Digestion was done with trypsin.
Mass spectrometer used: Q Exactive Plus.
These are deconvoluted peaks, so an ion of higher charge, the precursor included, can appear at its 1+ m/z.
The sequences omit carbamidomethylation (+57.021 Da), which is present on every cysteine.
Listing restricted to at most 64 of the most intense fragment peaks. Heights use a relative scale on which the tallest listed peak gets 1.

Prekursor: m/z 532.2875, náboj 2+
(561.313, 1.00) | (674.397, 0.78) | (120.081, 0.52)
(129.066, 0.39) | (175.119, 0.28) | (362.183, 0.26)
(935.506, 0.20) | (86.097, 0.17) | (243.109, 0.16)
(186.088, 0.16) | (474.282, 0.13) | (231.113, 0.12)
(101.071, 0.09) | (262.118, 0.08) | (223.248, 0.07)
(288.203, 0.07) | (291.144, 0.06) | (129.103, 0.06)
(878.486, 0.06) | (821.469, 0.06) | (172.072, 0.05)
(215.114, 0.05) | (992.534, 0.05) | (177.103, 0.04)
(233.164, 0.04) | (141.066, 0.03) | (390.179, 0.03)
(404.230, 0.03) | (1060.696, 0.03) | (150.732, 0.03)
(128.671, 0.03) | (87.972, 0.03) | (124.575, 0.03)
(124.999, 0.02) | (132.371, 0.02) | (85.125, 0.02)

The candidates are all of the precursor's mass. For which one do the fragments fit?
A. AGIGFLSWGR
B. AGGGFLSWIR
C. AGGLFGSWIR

Candidate B: AGGGFLSWIR. The matched b and y ions number 4 for A, 13 for B and 9 for C.

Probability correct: 0.99
Annotation: imm L/I 86.097 | a2 101.071 | imm F 120.081 | b2 129.066 | internal-GGG 172.072 | y1 175.119 | b3 186.088 | a4 215.114 | b4 243.109 | internal-GGF 262.118 | y2 288.203 | a5 362.183 | b5 390.179 | y3 474.282 | y4 561.313 | y5 674.397 | y6 821.469 | y7 878.486 | y8 935.506 | y9 992.534